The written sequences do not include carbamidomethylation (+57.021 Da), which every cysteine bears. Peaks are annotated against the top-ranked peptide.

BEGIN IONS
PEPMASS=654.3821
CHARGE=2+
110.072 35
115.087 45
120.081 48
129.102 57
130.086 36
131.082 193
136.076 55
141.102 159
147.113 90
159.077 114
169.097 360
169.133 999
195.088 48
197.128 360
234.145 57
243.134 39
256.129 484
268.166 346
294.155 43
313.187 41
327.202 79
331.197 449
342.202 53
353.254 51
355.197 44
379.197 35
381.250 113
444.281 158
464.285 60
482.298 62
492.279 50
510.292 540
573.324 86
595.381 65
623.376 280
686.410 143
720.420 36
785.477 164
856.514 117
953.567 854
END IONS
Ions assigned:
y1 +K	147.11
y2 +S	234.15
y3 +P	331.20
y4 +I	444.28
y5 +E	573.32
y6 +L	686.41
y7 +V	785.48
y8 +A	856.51
y9 +P	953.57
b2 +SA	159.08
b3 +P	256.13
b4 +V	355.20
y1-H2O	129.10
y1-NH3	130.09
y3-H2O	313.19
a2	131.08
a4	327.20
int. AP-CO	141.10
int. AP	169.10
int. PV-CO	169.13
int. PV	197.13
int. LE	243.13
int. APV	268.17
int. VLE	342.20
int. PAVL	381.25
int. PVPAV	464.29
int. PAVLE	510.29
int. PAVLEI	623.38
Top hit: SAPVPAVLEIPSK
ID confidence: 99%
Other candidates: none in contention
Elemental formula: C60H102N14O18
Calculated mass: 1306.7497 Da
Precursor mass error: -0.0 ppm
Matched intensity: 92%
Cleavages seen: 11 of 12
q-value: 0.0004
Protein: V-type proton ATPase subunit F (LOC118268252, A0A2H1W7V9)
Observed mass: 1306.750 Da
Termini: one end was not made by the enzyme
Residues whose order the peaks leave open: S1-A2

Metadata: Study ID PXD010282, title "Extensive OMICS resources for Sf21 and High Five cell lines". The study's record names Spodoptera frugiperda and Trichoplusia ni. The sample: strain: Sf21; material: cells; extract: tryptic peptides, high pH reversed-phase prefractionated; method: MaxQuant Andromeda peak list, HCD FTMS. Protease used: trypsin. Where isotope peaks gave a fragment's charge, it was converted to its singly charged m/z.